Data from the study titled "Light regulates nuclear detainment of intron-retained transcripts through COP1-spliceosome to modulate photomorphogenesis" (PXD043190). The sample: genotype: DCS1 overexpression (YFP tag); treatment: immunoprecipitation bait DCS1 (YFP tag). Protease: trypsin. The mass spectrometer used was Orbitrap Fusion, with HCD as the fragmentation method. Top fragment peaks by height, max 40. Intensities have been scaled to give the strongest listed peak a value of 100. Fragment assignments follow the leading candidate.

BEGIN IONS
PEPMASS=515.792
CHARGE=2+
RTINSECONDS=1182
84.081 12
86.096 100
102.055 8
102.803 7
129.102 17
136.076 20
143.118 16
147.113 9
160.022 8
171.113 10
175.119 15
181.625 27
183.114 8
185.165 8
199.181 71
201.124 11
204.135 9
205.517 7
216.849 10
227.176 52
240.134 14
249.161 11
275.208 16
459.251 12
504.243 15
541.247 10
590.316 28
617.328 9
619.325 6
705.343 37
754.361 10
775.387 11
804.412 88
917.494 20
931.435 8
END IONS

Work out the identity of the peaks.
- imm. L/I, 86.10
- y7, 804.41
- a2, 199.18
- b2, 227.18
- y6, 705.34
- y5, 590.32
- y8, 917.49
- y1-18, 129.10
- y2, 275.21
- imm. K-17, 84.08
- y8(2+), 459.25
- y1, 147.11
- imm. E, 102.06

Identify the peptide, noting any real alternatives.
1. ILVDGEEKK, probability 0.99

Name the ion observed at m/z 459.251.
m/z 459.251 is identified as y8(2+), representing the last 8 residues (LVDGEEKK), charge 2+.

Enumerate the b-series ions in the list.
b2.

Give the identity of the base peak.
The ion imm. L/I accounts for m/z 86.096: the immonium ion of leucine or isoleucine.

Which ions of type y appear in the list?
y1, y2, y5, y6, y7 and y8.